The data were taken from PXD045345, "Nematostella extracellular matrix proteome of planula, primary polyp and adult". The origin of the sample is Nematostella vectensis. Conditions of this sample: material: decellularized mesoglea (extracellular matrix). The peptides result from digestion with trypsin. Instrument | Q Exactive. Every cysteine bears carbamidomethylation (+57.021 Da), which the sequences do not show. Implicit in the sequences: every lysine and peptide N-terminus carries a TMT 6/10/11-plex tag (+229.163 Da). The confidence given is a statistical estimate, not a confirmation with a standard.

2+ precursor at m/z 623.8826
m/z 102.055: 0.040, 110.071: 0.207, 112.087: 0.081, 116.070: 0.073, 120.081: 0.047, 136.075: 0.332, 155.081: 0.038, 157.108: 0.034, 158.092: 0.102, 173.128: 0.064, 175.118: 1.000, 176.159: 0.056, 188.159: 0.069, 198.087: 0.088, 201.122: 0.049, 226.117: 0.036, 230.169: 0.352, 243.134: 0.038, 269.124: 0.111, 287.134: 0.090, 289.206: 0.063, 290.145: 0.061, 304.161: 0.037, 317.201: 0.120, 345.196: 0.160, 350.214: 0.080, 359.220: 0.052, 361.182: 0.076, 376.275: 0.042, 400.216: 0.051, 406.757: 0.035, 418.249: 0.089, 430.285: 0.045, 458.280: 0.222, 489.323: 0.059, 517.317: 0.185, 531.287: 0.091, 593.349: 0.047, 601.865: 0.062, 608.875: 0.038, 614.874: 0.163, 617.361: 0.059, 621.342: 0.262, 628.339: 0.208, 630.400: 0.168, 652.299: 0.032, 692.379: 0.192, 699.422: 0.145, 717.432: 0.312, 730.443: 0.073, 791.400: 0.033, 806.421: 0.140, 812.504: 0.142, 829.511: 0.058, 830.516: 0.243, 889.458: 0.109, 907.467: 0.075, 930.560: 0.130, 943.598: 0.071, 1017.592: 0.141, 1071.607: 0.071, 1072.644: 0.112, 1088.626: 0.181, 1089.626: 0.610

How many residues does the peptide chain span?
The peptide is 9 residues long.

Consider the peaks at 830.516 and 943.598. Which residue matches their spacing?
The distance between the peaks is 113.082, which fits the residue mass of leucine or isoleucine (L/I), 113.084.

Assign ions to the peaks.
m/z 175.118: y1
m/z 304.161: y2
m/z 617.361: y5
m/z 730.443: y6
m/z 829.511: y7
m/z 930.560: y8
m/z 317.201: b1
m/z 418.249: b2
m/z 517.317: b3
m/z 630.400: b4
m/z 717.432: b5
m/z 830.516: b6
m/z 943.598: b7
m/z 1072.644: b8
m/z 157.108: y1-18
m/z 158.092: y1-17
m/z 287.134: y2-17
m/z 400.216: y3-17
m/z 699.422: b5-18
m/z 812.504: b6-18
m/z 289.206: a1
m/z 489.323: a3
m/z 614.874: prec-18(2+)
m/z 173.128: int(TV-28)
m/z 201.122: int(TV)
m/z 243.134: int(IE)
m/z 102.055: immonium E
m/z 112.087: immonium R-17
m/z 230.169: tag ion

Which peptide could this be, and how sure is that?
STVISLIER 0.99

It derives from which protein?
Uncharacterized protein (NEMVEDRAFT_v1g206043, A7S348), residues 600 to 608.